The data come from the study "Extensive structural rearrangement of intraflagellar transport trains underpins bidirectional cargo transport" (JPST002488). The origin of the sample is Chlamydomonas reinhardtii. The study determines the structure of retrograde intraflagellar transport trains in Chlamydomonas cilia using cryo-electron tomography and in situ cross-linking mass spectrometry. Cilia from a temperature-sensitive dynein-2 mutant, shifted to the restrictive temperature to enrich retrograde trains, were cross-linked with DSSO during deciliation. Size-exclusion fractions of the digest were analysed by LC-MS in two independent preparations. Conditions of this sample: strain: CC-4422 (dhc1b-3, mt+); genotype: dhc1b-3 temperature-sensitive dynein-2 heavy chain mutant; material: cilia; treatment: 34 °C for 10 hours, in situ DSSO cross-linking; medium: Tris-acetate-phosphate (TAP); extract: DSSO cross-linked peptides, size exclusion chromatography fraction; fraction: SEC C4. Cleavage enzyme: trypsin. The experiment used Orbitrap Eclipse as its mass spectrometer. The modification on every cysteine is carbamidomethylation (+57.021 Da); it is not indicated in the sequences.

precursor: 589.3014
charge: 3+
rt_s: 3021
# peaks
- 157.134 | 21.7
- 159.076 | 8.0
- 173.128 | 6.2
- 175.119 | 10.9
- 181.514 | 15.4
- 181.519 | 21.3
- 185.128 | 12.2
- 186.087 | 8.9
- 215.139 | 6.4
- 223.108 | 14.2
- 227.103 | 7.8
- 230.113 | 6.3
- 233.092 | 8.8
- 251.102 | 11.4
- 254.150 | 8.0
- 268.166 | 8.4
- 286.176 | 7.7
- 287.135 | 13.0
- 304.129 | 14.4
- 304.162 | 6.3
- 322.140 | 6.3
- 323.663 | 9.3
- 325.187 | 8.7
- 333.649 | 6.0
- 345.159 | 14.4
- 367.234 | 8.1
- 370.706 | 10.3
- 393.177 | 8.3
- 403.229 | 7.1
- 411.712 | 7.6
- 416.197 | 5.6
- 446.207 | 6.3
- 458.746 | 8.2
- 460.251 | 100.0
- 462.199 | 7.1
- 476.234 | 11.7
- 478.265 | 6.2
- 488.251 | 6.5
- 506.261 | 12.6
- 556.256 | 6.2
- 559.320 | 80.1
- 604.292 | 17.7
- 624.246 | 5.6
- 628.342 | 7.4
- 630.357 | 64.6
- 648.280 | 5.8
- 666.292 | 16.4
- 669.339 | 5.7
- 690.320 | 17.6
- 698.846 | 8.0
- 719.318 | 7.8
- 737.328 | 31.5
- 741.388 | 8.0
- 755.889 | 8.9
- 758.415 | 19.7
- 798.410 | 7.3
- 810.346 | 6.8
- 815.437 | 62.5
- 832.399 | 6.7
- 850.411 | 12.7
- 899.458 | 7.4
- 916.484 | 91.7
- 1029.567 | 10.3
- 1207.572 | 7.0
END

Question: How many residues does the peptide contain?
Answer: Residues: 17.

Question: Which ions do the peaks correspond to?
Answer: y4 460.251 | y9 916.484 | y5 559.320 | y6 630.357 | y8 815.437 | b7 737.328 | int(AL-CO) 157.134 | y7 758.415 | b6 666.292 | int(ALC) 345.159 | b3-H2O 304.129 | a2 223.108 | y2-NH3 287.135 | b8 850.411 | b5 506.261 | int(AL) 185.128 | b2 251.102 | y1 175.119 | y10 1029.567 | y7-H2O 2+ 370.706 | int(GQ) 186.087 | b2-H2O 233.092 | int(AIT-H2O) 268.166 | b4 393.177 | y9 2+ 458.746 | y7-NH3 741.388 | int(SA) 159.076 | b7-H2O 719.318 | int(AIT) 286.176 | y9-NH3 899.458 | y8-NH3 798.410 | y3 403.229 | b12 1207.572 | b8-H2O 832.399 | b5-H2O 488.251 | int(IT) 215.139 | int(SAA) 230.113 | int(CAIT) 446.207 | y2 304.162 | b3 322.140 | a5 478.265 | b6-H2O 648.280 | int(AALC) 416.197

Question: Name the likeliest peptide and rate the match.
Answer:
1. YSAALCAITGQAVGVER - near certain

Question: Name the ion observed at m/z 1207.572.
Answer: m/z 1207.572 represents b12, namely the first 12 residues (YSAALCAITGQA), charge 1+.